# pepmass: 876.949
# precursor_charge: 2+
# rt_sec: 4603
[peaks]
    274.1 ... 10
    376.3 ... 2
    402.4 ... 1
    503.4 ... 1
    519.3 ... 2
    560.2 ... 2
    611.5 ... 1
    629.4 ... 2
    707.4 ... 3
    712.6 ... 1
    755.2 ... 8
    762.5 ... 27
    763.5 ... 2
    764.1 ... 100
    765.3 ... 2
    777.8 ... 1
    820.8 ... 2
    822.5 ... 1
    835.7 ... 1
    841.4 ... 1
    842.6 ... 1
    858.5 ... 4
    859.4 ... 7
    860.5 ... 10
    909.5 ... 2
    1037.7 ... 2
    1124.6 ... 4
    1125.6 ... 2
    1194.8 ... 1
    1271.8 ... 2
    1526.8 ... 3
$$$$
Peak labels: 503.4 -> y4, 707.4 -> y6, 755.2 -> y14-18(2+), 764.1 -> y14(2+), 820.8 -> y15(2+), 822.5 -> y7, 909.5 -> y8, 1124.6 -> y10, 1125.6 -> y10 13C, 1526.8 -> y14
Assignment: LLPGTFSQSDFGTINR [0.99]
Elemental formula: C78H121N21O25 | Intensity explained: 61% | Bonds covered: 7 of 15 | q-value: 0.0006 | Source protein: Pectinacetylesterase (MXAN_5485, Q1D145) | Measured neutral mass: 1751.883 Da | Peptide ends: one end was not made by the enzyme | Order not shown by the fragments: P3-F6, S7-Q8, F11-G12, T13-R16

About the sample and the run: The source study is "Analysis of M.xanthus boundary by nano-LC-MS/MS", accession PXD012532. The analysed material came from Myxococcus xanthus DK 1622. Proteomics of Myxococcus xanthus colony boundaries formed between wild-type DK1622 and the incompatible immunity mutant ΔMXAN_0049 on agar plates. Cells from the boundary zone are compared with cells from non-boundary interaction zones (DK1622 against DK1622 and ΔMXAN_0049 against ΔMXAN_0049), with three biological replicates each. Recorded for this sample: strain: DK1622; material: colony cells from interaction zone; medium: CTT agar (1.5%); pairing: wild type with wild type (non-boundary); genotype: wild type. The digesting enzyme was trypsin. Fragmentation was carried out by CID, with LTQ Orbitrap Velos as the instrument. Fragment masses are of low resolution, good to about 0.5 m/z.